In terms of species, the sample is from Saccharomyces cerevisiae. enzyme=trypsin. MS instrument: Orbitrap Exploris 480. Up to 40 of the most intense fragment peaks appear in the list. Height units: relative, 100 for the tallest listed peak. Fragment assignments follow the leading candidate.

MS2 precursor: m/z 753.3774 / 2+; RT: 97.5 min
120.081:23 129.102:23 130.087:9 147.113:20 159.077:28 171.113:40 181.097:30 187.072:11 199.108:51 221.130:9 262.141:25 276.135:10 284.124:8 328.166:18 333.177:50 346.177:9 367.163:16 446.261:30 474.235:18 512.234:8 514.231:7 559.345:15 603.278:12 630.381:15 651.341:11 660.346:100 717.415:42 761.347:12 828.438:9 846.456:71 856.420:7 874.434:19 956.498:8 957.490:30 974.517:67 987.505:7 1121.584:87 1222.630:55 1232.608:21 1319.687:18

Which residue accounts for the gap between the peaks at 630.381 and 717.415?
Gap 87.034: serine (S), residue mass 87.032.

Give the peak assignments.
147.113 is y1 +K; 262.141 is y2 +D; 333.177 is y3 +A; 446.261 is y4 +I; 559.345 is y5 +L; 630.381 is y6 +A; 717.415 is y7 +S; 846.456 is y8 +E; 974.517 is y9 +Q; 1121.584 is y10 +F; 1222.630 is y11 +T; 1319.687 is y12 +P; 660.346 is y12^2+; 187.072 is b2 +DA; 284.124 is b3 +P; 129.102 is y1-18; 130.087 is y1-17; 956.498 is y9-18; 957.490 is y9-17; 651.341 is y12-18^2+; 367.163 is b4-18; 514.231 is b5-18; 159.077 is a2; 171.113 is int PT-28; 181.097 is int PT-18; 199.108 is int PT; 276.135 is int FQ; 328.166 is int PTF-18; 346.177 is int PTF; 474.235 is int PTFQ; 603.278 is int PTFQE; 120.081 is F immonium

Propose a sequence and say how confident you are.
DAPTFQESALIADK
Probability: 99%

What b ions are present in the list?
b2 and b3.